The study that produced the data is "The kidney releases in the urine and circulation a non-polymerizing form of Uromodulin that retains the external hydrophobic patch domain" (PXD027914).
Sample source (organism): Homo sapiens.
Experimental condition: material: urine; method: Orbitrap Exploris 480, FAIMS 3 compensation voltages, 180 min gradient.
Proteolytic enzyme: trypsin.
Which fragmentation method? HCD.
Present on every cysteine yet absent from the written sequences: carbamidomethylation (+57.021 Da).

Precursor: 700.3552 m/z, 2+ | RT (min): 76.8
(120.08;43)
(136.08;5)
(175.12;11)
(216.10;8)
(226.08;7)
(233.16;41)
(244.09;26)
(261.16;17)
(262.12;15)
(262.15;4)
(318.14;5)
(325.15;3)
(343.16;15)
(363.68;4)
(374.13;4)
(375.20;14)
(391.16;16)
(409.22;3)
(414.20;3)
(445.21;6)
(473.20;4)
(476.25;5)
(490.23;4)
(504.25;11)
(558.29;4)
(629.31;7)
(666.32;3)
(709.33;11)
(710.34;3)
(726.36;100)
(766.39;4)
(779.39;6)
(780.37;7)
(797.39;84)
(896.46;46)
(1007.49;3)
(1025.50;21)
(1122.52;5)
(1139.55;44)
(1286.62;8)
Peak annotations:
m/z 175.12: y1
m/z 409.22: y3
m/z 629.31: y5
m/z 726.36: y6
m/z 363.68: y6^2
m/z 797.39: y7
m/z 896.46: y8
m/z 1025.50: y9
m/z 1139.55: y10
m/z 1286.62: y11
m/z 261.16: b2
m/z 375.20: b3
m/z 504.25: b4
m/z 709.33: y6-NH3
m/z 779.39: y7-H2O
m/z 780.37: y7-NH3
m/z 1007.49: y9-H2O
m/z 1122.52: y10-NH3
m/z 233.16: a2
m/z 476.25: a4
m/z 216.10: internal NE-CO
m/z 226.08: internal NE-H2O
m/z 244.09: internal NE
m/z 262.12: internal FN
m/z 318.14: internal PGY
m/z 325.15: internal NEV-H2O
m/z 343.16: internal NEV
m/z 391.16: internal FNE
m/z 414.20: internal NEVA
m/z 490.23: internal FNEV
m/z 120.08: F immonium
m/z 136.08: Y immonium
Top candidate: IFNEVAPGYFSR
P(correct): 0.99
Runners-up: none close
Chemical formula: C66H94N16O18
Error: +1.9 ppm
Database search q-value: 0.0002
Taxon: Homo sapiens
Order not shown by the fragments: G8-Y9, F10-S11